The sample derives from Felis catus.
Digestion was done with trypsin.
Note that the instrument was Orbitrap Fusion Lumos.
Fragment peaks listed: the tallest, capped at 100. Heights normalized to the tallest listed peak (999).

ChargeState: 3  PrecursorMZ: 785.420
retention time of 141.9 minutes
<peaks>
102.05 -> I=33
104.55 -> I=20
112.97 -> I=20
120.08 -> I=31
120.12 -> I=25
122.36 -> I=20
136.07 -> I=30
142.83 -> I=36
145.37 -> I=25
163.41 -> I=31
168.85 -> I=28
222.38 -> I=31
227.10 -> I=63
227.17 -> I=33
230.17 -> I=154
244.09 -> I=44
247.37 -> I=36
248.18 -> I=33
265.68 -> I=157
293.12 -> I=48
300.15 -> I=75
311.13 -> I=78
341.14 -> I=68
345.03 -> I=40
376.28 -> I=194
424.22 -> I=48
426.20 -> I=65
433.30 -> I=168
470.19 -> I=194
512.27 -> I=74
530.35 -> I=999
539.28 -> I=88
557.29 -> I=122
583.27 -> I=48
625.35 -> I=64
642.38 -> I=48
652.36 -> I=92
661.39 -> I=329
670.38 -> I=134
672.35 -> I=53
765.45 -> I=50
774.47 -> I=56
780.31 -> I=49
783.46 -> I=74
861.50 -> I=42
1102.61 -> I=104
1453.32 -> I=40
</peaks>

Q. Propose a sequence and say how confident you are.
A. SGLGELILPENEPGSSIMPGK(+229.16)
Estimated confidence: very strong, 99%
Alternatives: nothing close

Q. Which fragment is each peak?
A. 102.05 is imm(E), 227.10 is int. PE, 227.17 is int. LI, 230.17 is intact tag, 244.09 is int. EN, 265.68 is y3++, 300.15 is int. LGE, 341.14 is int. PEN, 376.28 is y1, 426.20 is b5-H2O, 433.30 is y2, 470.19 is int. PENE, 530.35 is y3, 539.28 is b6-H2O, 557.29 is b6, 642.38 is a7, 652.36 is b7-H2O, 661.39 is y4, 670.38 is b7, 765.45 is b8-H2O, 774.47 is y5, 783.46 is b8, 861.50 is y6, 1102.61 is y9

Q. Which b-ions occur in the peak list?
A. b6, b7 and b8.

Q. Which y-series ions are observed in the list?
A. y1, y2, y3, y4, y5, y6 and y9.

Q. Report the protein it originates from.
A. Fumarate hydratase, mitochondrial (FH, A0ABI7WHS5), residues 373 to 393.